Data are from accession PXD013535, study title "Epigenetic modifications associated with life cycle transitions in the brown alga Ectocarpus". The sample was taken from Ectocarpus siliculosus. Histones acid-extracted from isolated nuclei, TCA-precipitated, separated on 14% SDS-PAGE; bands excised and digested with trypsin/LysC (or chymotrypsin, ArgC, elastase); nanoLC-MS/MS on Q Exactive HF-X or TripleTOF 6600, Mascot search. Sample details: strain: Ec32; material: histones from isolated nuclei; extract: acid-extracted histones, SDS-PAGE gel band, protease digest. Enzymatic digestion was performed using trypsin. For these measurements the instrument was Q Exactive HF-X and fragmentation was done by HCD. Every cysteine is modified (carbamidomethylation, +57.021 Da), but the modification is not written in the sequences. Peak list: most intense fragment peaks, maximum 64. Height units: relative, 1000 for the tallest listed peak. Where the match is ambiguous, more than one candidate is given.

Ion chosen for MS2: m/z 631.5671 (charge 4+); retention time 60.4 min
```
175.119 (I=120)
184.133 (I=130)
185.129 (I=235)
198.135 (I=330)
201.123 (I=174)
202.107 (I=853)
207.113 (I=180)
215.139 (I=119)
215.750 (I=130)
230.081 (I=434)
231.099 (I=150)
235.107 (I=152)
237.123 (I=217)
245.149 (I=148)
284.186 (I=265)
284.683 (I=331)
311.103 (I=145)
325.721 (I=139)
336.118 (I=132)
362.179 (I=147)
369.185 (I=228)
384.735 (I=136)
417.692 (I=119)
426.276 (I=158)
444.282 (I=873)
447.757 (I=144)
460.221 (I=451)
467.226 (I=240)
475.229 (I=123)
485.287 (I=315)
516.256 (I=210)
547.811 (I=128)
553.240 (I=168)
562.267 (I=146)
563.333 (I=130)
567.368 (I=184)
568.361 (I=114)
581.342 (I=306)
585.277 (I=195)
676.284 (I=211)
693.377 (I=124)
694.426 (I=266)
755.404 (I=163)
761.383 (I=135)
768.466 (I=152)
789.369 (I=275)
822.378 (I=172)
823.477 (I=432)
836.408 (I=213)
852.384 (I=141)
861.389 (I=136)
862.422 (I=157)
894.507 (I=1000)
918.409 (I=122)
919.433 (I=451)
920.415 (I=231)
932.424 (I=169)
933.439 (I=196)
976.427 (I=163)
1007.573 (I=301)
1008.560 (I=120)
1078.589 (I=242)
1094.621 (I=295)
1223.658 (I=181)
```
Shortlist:
1. YM[Oxidation]KNPTTYDGLESIAEIHPSIK, probability 0.99
Modified residues: oxidation on M2 | Precursor mass error: +1.2 ppm | Intensity explained: 33% | Cleavages seen: 11 of 21 | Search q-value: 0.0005 | Organism: Ectocarpus siliculosus | Observed mass: 2522.239 Da | Termini: one end was not made by the enzyme | Stretches of unproven order: Y1-M2, K3-N4, P5-T7, Y8-L11, P19-K22
Fragment annotation: 894.507 = y8, 444.282 = y4, 823.477 = y7, 581.342 = y5, 1007.573 = y9, 1094.621 = y10, 694.426 = y6, 1223.658 = y11, 553.240 = b4, 426.276 = y4-H2O, 311.103 = b2, 447.757 = y8²⁺, 852.384 = b7, 336.118 = YDG internal, 563.333 = y5-H2O, 547.811 = y10²⁺, 417.692 = b7-H2O²⁺